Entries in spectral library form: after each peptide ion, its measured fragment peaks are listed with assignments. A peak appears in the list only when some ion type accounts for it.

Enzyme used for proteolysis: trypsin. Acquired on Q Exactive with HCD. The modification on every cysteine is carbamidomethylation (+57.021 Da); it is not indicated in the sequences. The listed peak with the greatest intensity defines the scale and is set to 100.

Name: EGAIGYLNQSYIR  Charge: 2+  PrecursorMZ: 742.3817
136.076|31 (imm(Y));
143.118|8 (int(IG-CO));
171.113|7 (int(IG));
175.119|25 (y1+);
187.071|20 (b2+);
221.092|5 (int(GY));
228.134|13 (int(LN));
240.097|13 (b3-H2O+);
242.149|6 (int(GAI));
258.108|59 (b3+);
288.203|7 (y2+);
334.175|7 (int(IGY));
343.197|15 (a4+);
353.181|8 (b4-H2O+);
371.193|5 (b4+);
410.202|19 (b5-H2O+);
538.298|14 (y4+);
573.261|6 (b6-H2O+);
613.829|5 (y10++);
666.355|12 (y5+);
780.399|45 (y6+);
893.483|45 (y7+);
1056.546|28 (y8+);
1113.568|100 (y9+);
1226.648|11 (y10+)
Posterior probability: 99%

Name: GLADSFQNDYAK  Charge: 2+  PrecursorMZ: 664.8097
101.071|6 (imm(Q));
120.081|12 (imm(F));
129.102|8 (y1-H2O+);
130.086|4 (y1-NH3+);
136.076|11 (imm(Y));
143.118|100 (a2+);
147.113|10 (y1+);
157.133|2 (int(LA-CO));
159.076|5 (int(AD-CO));
171.113|74 (b2+);
185.128|2 (int(LA));
187.072|8 (int(AD));
203.066|2 (int(DS));
207.112|6 (int(SF-CO));
218.149|12 (y2+);
235.107|2 (int(SF));
242.150|15 (b3+);
256.092|2 (int(ADS-H2O));
274.102|5 (int(ADS));
276.134|2 (int(FQ));
357.178|5 (b4+);
358.135|2 (int(QND));
381.212|13 (y3+);
416.214|1 (a5+);
443.209|2 (y7++);
444.206|4 (b5+);
477.717|3 (y8-H2O++);
496.240|7 (y4+);
505.204|3 (int(FQND));
570.751|2 (y10-H2O++);
593.258|1 (y5-NH3+);
610.283|22 (y5+);
655.805|2 (prec-H2O++);
720.326|3 (y6-H2O+);
721.313|8 (y6-NH3+);
738.342|25 (y6+);
885.409|23 (y7+);
972.440|32 (y8+);
1069.452|3 (y9-H2O+);
1070.443|4 (y9-NH3+);
1087.468|37 (y9+);
1140.484|4 (y10-H2O+);
1158.504|32 (y10+)
Posterior probability: 99%

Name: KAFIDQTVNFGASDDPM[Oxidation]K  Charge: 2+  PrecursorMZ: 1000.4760
201.123|11 (int(TV));
216.097|9 (int(GAS));
327.202|21 (y3-CH4SO+);
391.200|72 (y3+);
460.294|13 (b4+);
506.228|15 (y4+);
575.320|25 (b5+);
703.376|7 (b6+);
708.283|8 (y6+);
772.347|12 (y8-CH4SO+);
804.413|9 (b7+);
836.353|14 (y8+);
885.478|14 (b8-H2O+);
903.495|13 (b8+);
968.476|100 (prec-CH4SO++);
983.430|15 (y9+);
991.969|25 (prec-NH3++);
1017.516|10 (b9+);
1033.463|9 (y10-CH4SO+);
1097.451|22 (y10+);
1164.590|10 (b10+);
1196.524|11 (y11+);
1233.568|8 (y12-CH4SO+);
1297.555|12 (y12+);
1425.628|12 (y13+);
1476.659|7 (y14-CH4SO+);
1494.696|10 (b14+);
1540.664|14 (y14+);
1609.747|41 (b15+)
Posterior probability: 99%

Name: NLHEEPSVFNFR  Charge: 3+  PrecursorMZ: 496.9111
110.072|16 (imm(H));
120.081|48 (imm(F));
175.119|14 (y1+);
187.107|4 (int(SV));
200.139|4 (a2+);
234.123|4 (int(FN-CO));
262.118|6 (int(FN));
267.108|10 (int(HE));
292.151|7 (y4++);
305.160|8 (y2-NH3+);
322.187|12 (y2+);
347.181|5 (b3-H2O+);
360.669|5 (b6++);
365.192|11 (b3+);
378.140|5 (int(HEE-H2O));
395.179|4 (b7-H2O++);
396.150|8 (int(HEE));
419.200|7 (y3-NH3+);
436.230|36 (y3+);
494.234|13 (b4+);
566.276|5 (y4-NH3+);
583.298|100 (y4+);
595.283|5 (a5+);
606.251|4 (b5-NH3+);
623.278|40 (b5+);
682.369|24 (y5+);
769.396|12 (y6+);
789.352|26 (b7-H2O+);
807.366|13 (b7+);
888.414|5 (b8-H2O+);
906.427|4 (b8+)
Posterior probability: 99%